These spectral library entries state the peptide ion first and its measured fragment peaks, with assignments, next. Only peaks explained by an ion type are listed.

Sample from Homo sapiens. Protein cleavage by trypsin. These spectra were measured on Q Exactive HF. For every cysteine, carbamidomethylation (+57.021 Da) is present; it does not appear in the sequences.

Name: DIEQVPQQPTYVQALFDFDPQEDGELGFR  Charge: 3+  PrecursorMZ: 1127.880
322.190 / 42 [y2+]
354.180 / 189 [PQQ internal]
358.163 / 146 [b3+]
379.211 / 102 [y3+]
486.224 / 228 [b4+]
492.296 / 97 [y4+]
574.275 / 78 [y10++]
585.292 / 175 [b5+]
589.303 / 45 [PTYVQ internal]
660.339 / 67 [PTYVQA internal]
678.362 / 272 [y6+]
715.347 / 45 [PQQPTY internal]
793.387 / 92 [y7+]
922.437 / 50 [y8+]
1130.527 / 54 [y10-NH3+]
1147.545 / 999 [y10+]
1262.573 / 114 [y11+]
1281.625 / 52 [b11-H2O+]
1409.646 / 151 [y12+]
1524.661 / 81 [y13+]
1671.742 / 104 [y14+]
Assignment confidence: 0.99

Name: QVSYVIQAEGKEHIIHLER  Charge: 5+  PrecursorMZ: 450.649
158.093 / 169 [y1-NH3+]
175.119 / 990 [y1+]
186.124 / 181 [GK internal]
200.140 / 215 [a2+]
223.156 / 232 [HI-CO internal]
228.135 / 206 [b2+]
251.151 / 290 [HI internal]
267.109 / 164 [EH internal]
277.656 / 383 [y4++]
297.156 / 322 [b3-H2O+]
304.162 / 158 [y2+]
315.167 / 194 [b3+]
417.246 / 414 [y3+]
459.271 / 226 [y7++]
460.220 / 401 [b4-H2O+]
478.229 / 212 [b4+]
554.305 / 999 [y4+]
559.290 / 229 [b5-H2O+]
577.299 / 217 [b5+]
616.349 / 322 [y10++]
667.390 / 920 [y5+]
671.864 / 137 [y11-H2O++]
716.389 / 133 [y12++]
716.892 / 164 [y12++ 13C]
771.904 / 133 [y13-NH3++]
780.477 / 360 [y6+]
917.533 / 288 [y7+]
Assignment confidence: 0.99

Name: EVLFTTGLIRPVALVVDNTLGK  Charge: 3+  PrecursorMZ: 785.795
169.134 / 70 [PV-CO internal]
186.124 / 102 [y2-H2O+]
187.108 / 66 [y2-NH3+]
197.129 / 95 [PV internal]
201.124 / 999 [a2+]
204.135 / 324 [y2+]
211.109 / 139 [b2-H2O+]
229.119 / 220 [b2+]
233.166 / 232 [LF-CO internal]
261.159 / 65 [LF internal]
313.116 / 55 [DNT-H2O internal]
317.219 / 202 [y3+]
324.192 / 70 [b3-H2O+]
331.126 / 56 [DNT internal]
342.203 / 65 [b3+]
418.266 / 113 [y4+]
532.310 / 107 [y5+]
647.335 / 102 [y6+]
746.405 / 111 [y7+]
827.461 / 74 [y8-H2O+]
833.005 / 75 [y16++]
833.507 / 110 [y16++ 13C]
883.533 / 155 [y17++]
934.059 / 189 [y18++]
934.554 / 270 [y18++ 13C]
1007.585 / 123 [y19++]
1008.091 / 222 [y19++ 13C]
Assignment confidence: 0.99